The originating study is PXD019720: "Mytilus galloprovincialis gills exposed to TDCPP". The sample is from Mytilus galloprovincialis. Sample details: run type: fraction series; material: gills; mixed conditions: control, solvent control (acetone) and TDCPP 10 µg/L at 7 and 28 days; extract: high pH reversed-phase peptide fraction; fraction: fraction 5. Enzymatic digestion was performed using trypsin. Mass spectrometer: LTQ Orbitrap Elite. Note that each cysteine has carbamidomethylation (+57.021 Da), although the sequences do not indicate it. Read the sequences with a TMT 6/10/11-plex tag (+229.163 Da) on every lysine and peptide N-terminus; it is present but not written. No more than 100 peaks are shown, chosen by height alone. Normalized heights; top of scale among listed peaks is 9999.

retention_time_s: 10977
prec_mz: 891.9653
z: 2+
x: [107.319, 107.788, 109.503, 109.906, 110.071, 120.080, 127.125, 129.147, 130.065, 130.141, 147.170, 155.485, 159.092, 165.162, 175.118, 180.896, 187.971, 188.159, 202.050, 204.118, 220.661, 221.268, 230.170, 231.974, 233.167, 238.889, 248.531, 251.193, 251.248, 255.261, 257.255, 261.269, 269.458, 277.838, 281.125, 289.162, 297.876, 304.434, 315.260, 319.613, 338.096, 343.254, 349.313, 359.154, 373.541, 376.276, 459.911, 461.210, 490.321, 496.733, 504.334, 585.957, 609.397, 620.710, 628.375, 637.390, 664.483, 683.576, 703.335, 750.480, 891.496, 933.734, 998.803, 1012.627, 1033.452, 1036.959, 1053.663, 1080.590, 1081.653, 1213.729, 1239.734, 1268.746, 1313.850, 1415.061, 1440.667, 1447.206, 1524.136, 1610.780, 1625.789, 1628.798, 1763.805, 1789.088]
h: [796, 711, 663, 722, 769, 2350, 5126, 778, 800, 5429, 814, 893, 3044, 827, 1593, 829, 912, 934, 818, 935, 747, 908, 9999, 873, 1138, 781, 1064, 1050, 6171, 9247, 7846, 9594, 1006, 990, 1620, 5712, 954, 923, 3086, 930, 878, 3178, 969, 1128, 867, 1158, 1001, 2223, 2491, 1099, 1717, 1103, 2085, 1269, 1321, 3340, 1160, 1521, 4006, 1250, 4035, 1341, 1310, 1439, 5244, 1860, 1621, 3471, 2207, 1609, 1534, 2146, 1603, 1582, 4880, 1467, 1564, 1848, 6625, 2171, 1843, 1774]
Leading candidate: IFFIGASDLEGDNR - 0.99
PTMs: only the fixed ones
Formula: C77[13C]4H124N19[15N]O25
Mass error: +0.5 ppm
Explained intensity: 36%
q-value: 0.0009
Taxon: Mytilus galloprovincialis
Neutral mass: 1781.916 Da
Order not shown by the fragments: G5-D8, L9-E10, G11-D12
Assigned peaks: [(175.12, "y1"), (289.16, "y2"), (461.21, "y4"), (703.34, "y6"), (1033.45, "y10"), (1440.67, "y13"), (343.25, "b1"), (490.32, "b2"), (637.39, "b3"), (750.48, "b4"), (1080.59, "b8"), (315.26, "a1"), (609.40, "a3"), (120.08, "imm. F"), (230.17, "cleaved tag"), (127.13, "reporter"), (130.14, "reporter")]